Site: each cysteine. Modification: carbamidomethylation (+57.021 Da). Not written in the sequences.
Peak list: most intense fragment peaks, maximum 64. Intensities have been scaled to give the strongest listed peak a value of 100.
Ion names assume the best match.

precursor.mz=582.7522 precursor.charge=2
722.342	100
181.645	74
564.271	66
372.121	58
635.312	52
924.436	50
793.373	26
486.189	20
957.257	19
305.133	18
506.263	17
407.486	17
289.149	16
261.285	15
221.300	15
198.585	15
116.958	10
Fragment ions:
564.271	y5+
635.312	y6+
722.342	y7+
793.373	y8+
924.436	y9+
372.121	b3+
Suggested sequence: [Gln->pyro-Glu]-QEMASASSSQR - very strong
Monoisotopic mass: 1163.4877 Da
Matched intensity: 60%
Bonds covered: 5 of 10
Order not fixed by the main ion series: Q1-E2, S7-R11

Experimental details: Origin (species): Homo sapiens. Anti-HA immunoprecipitation from cell lysates with Dynabeads A, SDS-PAGE, in-gel reduction, alkylation and trypsin digestion, C18 StageTip cleanup; nanoLC-MS/MS on Orbitrap, data-dependent HCD, label-free quantification with MaxQuant. The sample: strain: HTR-8/SVneo; material: cell lysate; treatment: anti-HA immunoprecipitation; extract: anti-HA immunoprecipitate, in-gel tryptic digest. Proteins were digested with trypsin. MS instrument: Orbitrap Eclipse. Multiply charged fragments may be listed at their singly charged m/z, since the data were charge-deconvoluted.